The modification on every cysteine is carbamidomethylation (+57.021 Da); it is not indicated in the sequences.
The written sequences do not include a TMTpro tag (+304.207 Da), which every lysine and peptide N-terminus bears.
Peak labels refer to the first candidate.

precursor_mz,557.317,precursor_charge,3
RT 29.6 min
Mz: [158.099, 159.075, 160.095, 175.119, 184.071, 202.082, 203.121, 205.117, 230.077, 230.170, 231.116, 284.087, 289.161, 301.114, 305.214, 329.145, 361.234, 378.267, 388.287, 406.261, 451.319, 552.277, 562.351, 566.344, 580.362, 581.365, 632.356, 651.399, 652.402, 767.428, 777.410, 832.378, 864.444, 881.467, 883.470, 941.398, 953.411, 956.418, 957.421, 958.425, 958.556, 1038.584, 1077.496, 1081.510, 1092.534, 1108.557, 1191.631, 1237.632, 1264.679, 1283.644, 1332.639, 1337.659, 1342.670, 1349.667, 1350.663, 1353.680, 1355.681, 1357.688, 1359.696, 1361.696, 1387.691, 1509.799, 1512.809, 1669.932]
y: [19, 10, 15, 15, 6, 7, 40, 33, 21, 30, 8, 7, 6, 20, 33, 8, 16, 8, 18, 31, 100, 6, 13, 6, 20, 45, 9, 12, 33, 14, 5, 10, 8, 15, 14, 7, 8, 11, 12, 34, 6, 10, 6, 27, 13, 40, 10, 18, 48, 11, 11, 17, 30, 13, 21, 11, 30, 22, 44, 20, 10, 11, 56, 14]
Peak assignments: 451.319 is y1 +K; 361.234 is y3(2+) +NR; 1038.584 is y6 +STE; 1264.679 is y8 +PE; 406.261 is b1 +T; 632.356 is b3 +PE; 378.267 is a1; 1669.932 is precursor; 305.214 is tag ion
Peptide call: TPESTENRK [95%]
Modifications: only the fixed ones
Chemical formula: C58[13C]14H122N16[15N]4O24
Theoretical neutral mass: 1668.9292 Da
Intensity explained: 22%
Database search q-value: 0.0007
Protein: Protein PRRC2C (Prrc2c, Q3TLH4)
Residues: 358-366
Organism: Mus musculus
Order taken from the database: P2-E3, S4-E6, N7-R8

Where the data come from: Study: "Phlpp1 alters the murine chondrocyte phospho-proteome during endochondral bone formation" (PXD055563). The sample under study is from Mus musculus. Recorded for this sample: material: chondrocytes; extract: total protein (unenriched); fraction: 11. The proteins were cleaved with trypsin. The spectra were recorded on Orbitrap Fusion Lumos.